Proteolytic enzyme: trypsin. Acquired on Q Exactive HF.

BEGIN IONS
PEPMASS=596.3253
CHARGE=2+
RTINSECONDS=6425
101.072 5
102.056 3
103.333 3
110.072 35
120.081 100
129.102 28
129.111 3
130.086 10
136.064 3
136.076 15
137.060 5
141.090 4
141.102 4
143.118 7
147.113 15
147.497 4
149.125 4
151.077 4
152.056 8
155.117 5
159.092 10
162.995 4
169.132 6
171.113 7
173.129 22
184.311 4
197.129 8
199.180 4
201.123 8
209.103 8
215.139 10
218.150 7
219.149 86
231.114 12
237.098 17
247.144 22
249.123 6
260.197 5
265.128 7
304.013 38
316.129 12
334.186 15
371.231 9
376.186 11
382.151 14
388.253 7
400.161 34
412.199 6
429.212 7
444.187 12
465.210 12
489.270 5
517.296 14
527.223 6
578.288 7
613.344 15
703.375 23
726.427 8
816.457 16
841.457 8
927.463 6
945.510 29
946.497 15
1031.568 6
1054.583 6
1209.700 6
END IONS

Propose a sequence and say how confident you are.
FVELWEQIK
Reliability: high, 99%

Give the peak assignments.
m/z 120.08: Imm-F
m/z 219.15: a2
m/z 945.51: y7
m/z 129.10: y1-H2O
m/z 703.38: y5
m/z 247.14: b2
m/z 816.46: y6
m/z 147.11: y1
m/z 517.30: y4
m/z 444.19: int. WEQ
m/z 316.13: int. WE
m/z 376.19: b3
m/z 130.09: y1-NH3
m/z 159.09: Imm-W
m/z 371.23: y3-NH3
m/z 429.21: int. ELW
m/z 388.25: y3
m/z 489.27: b4
m/z 260.20: y2
m/z 101.07: Imm-Q
m/z 102.06: Imm-E

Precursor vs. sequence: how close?
Compared with the calculated m/z (596.3241), the error amounts to +2.1 ppm.